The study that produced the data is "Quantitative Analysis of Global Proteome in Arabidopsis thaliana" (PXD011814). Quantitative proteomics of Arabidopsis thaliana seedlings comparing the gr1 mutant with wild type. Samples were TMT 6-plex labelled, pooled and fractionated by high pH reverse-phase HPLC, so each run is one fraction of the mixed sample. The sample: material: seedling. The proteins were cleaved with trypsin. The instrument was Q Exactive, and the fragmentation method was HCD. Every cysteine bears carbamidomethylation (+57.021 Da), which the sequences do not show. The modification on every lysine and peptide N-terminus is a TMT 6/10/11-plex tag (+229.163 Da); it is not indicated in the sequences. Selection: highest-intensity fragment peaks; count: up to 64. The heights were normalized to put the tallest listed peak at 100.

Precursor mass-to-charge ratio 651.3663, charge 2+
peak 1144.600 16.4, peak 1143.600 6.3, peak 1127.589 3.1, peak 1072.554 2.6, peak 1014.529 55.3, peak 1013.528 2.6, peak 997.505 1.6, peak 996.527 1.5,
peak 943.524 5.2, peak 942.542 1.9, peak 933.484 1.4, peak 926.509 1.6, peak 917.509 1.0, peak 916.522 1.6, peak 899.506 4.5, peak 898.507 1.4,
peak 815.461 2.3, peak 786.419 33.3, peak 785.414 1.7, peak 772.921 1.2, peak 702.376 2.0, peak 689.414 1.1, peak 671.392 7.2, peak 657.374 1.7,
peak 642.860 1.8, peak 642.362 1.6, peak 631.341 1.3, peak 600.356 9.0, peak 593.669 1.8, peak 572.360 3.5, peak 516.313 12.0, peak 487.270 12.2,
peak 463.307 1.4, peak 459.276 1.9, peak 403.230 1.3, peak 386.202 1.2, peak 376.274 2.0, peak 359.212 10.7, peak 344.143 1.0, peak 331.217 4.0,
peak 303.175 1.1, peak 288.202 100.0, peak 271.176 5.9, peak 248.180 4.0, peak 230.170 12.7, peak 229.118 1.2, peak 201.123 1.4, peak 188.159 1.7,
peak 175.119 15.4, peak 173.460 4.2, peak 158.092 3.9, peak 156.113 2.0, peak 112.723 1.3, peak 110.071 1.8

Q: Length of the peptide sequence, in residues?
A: Residue count: 9.

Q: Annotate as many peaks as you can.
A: y1 +R (175.119), y2 +L (288.202), y3 +D (403.230), y4 +L (516.313), y5 +D (631.341), y6 +A (702.376), y7 +L (815.461), y8 +Q (943.524), b1 +E (359.212), b2 +Q (487.270), b3 +L (600.356), b4 +A (671.392), b5 +D (786.419), b6 +L (899.506), b7 +D (1014.529), y1-17 (158.092), y2-17 (271.176), y3-17 (386.202), b7-18 (996.527), b7-17 (997.505), a1 (331.217), a2 (459.276), a3 (572.360), precursor-18^2 (642.362), int DL-28 (201.123), int DL (229.118), int DLD (344.143), tag ion (230.170), precursor-18^2 M+1 (642.860)

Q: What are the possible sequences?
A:
1) EQLADLDLR | 99%

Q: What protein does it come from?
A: DNA-directed RNA polymerase subunit beta' (rpoC1, P56763), residues 201 to 209; it is shared, with other genes numbering 1.

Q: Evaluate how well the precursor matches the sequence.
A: The calculated m/z equals 651.3668; accordingly, the error equals -0.7 ppm.

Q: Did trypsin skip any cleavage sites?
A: It has none.